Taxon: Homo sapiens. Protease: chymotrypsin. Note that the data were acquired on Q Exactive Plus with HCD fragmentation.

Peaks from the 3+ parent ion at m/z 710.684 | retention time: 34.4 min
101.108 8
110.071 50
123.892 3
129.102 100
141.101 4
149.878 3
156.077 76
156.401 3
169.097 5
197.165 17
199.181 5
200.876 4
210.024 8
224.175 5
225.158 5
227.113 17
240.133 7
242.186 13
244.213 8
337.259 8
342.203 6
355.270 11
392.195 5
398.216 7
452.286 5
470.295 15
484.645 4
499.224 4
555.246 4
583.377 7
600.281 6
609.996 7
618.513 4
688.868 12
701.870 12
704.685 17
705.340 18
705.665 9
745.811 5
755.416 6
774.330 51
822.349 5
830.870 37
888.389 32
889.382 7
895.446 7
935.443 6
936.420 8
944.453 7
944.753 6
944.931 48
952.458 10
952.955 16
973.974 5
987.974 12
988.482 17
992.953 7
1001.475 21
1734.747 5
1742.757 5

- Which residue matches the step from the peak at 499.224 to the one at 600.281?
  The distance between the peaks is 101.057, which fits the residue mass of threonine (T), 101.048.

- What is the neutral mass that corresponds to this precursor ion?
  The value is 2129.030 Da, the product of (m/z − 1.00728) and 3.

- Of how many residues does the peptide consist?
  20 residues long.

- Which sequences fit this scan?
  KLIDIGNSC[Carbamidomethyl]RTSGQTSANAH
Posterior probability: 0.99

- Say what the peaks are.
  101.108 [a1], 110.071 [imm(H)], 156.077 [y1], 224.175 [b2-H2O], 225.158 [b2-NH3], 227.113 [y2], 242.186 [b2], 337.259 [b3-H2O], 342.203 [int LID], 355.270 [b3], 452.286 [b4-H2O], 470.295 [b4], 499.224 [y5], 583.377 [b5], 600.281 [y6], 704.685 [precursor-H2O³⁺], 745.811 [y14²⁺], 774.330 [y15²⁺], 822.349 [y16-NH3²⁺], 830.870 [y16²⁺], 888.389 [y17²⁺], 895.446 [b17²⁺], 936.420 [y18-NH3²⁺], 944.931 [y18²⁺], 952.458 [b18²⁺], 952.955 [b18²⁺ M+1], 987.974 [b19²⁺], 988.482 [b19²⁺ M+1], 992.953 [y19-NH3²⁺], 1001.475 [y19²⁺]